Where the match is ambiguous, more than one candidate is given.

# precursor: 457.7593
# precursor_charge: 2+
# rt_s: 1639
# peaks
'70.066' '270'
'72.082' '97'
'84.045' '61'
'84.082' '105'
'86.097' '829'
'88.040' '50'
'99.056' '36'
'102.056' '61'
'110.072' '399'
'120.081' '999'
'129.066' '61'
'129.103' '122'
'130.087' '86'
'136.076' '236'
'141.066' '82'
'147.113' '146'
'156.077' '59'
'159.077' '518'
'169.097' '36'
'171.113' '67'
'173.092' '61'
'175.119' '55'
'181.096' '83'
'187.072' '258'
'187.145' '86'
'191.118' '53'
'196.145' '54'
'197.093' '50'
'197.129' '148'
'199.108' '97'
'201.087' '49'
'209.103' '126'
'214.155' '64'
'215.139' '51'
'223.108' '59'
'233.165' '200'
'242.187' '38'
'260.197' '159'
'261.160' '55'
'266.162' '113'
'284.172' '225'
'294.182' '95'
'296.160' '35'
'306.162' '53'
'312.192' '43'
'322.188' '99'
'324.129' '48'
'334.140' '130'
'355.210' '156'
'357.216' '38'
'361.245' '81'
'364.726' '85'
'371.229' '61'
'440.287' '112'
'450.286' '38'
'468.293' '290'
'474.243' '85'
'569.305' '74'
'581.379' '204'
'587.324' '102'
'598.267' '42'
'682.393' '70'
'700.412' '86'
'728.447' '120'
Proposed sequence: DAFILAHK, 0.99
Formula: C43H67N11O11; Monoisotopic mass: 913.5022 Da; Mass error: +2.1 ppm; Share of listed intensity explained: 63%; Order not fixed by the main ion series: D1-A2
Assigned peaks: {"Imm-F": 120.081, "Imm-L/I": 86.097, "a2": 159.077, "Imm-H": 110.072, "y4": 468.293, "b2": 187.072, "y2": 284.172, "y5": 581.379, "int(FI-CO)": 233.165, "y3": 355.210, "y1": 147.113, "b3": 334.140, "int(AH)": 209.103, "y1-H2O": 129.103, "y6": 728.447, "y2-H2O": 266.162, "Imm-K-NH3": 84.082, "int(LAH)": 322.188, "y1-NH3": 130.087, "y6²⁺": 364.726, "int(FI)": 261.160, "a1": 88.040, "y4-H2O": 450.286}

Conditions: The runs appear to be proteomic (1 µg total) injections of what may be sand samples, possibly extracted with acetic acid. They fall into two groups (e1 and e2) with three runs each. Proteolysis was carried out with trypsin. Tandem mass spectra were obtained by HCD.